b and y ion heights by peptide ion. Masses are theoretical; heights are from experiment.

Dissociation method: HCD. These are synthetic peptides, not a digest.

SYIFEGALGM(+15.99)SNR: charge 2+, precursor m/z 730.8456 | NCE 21
175.12 38 y1+
251.10 592 b2+
289.16 53 y2+
364.19 610 b3+
376.19 158 y3+
411.20 2 y8++
475.72 31 y9++
511.26 190 b4+
523.23 129 y4+
549.26 307 y10++
580.25 999 y5+
605.80 445 y11++
640.30 231 b5+
687.33 25 y12++
693.33 470 y6+
697.32 63 b6+
764.37 198 y7+
768.36 230 b7+
821.39 933 y8+
881.44 208 b8+
938.46 46 b9+
950.44 484 y9+
1085.50 44 b10+
1097.50 651 y10+
1172.53 18 b11+
1210.59 115 y11+
1286.57 10 b12+

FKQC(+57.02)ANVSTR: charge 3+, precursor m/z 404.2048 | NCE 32
175.12 712 y1+
182.10 9 y3++
276.17 283 y2+
276.17 283 b2+
282.63 20 b4++
318.15 14 b5++
363.20 999 y3+
375.17 19 b6++
462.27 390 y4+
468.22 37 y8++
468.22 37 b8++
564.26 50 b4+
576.31 254 y5+
635.30 56 b5+
647.35 52 y6+
749.34 53 b6+
807.38 42 y7+
935.44 27 y8+
935.44 27 b8+

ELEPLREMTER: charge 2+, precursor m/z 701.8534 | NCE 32
175.12 947 y1+
243.13 322 b2+
516.27 999 y8++
536.25 104 y4+
637.33 727 y10++
665.29 205 y5+
1228.59 274 b10+

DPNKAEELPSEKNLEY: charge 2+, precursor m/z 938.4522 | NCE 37
182.08 330 y1+
213.09 900 b2+
311.12 152 y2+
327.13 743 b3+
455.22 715 b4+
490.24 79 y8++
526.26 999 b5+
655.30 560 b6+
666.35 670 y5+
669.83 142 b12++
711.34 90 y12++
726.85 127 b13++
783.39 191 b14++
784.35 571 b7+
795.39 118 y6+
882.42 118 y7+
897.43 746 b8+
979.47 748 y8+
1081.52 40 b10+
1092.56 125 y9+
1210.56 101 b11+

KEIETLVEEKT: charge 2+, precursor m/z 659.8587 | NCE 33
120.07 127 y1+
248.16 999 y2+
258.14 699 b2+
357.71 33 b6++
371.23 484 b3+
377.20 480 y3+
407.24 51 b7++
500.27 334 b4+
506.25 467 y4+
600.33 55 b10++
601.32 318 b5+
605.31 339 y5+
714.40 712 b6+
718.40 152 y6+
813.47 711 b7+
819.45 339 y7+
942.51 627 b8+
948.49 308 y8+
1061.57 541 y9+
1071.56 618 b9+
1190.62 327 y10+

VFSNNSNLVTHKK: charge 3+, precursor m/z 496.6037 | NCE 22
147.11 9 y1+
247.14 114 b2+
257.16 2 y4++
275.21 6 y2+
306.70 4 y5++
334.18 7 b3+
363.24 2 y6++
412.27 4 y3+
463.77 5 y8++
513.31 24 y4+
520.80 13 y9++
562.26 3 b5+
577.82 37 y10++
607.30 1 b11++
621.33 999 y11++
671.35 2 b12++
694.87 317 y12++
725.47 6 y6+
763.34 5 b7+
839.51 3 y7+
876.42 3 b8+
926.54 2 y8+

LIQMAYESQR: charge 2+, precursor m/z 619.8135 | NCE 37
175.12 305 y1+
227.18 241 b2+
303.18 68 y2+
341.66 8 y5++
355.23 262 b3+
390.21 501 y3+
486.27 21 b4+
519.25 429 y4+
682.32 639 y5+
753.35 999 y6+
884.39 922 y7+
1012.45 744 y8+
1125.54 35 y9+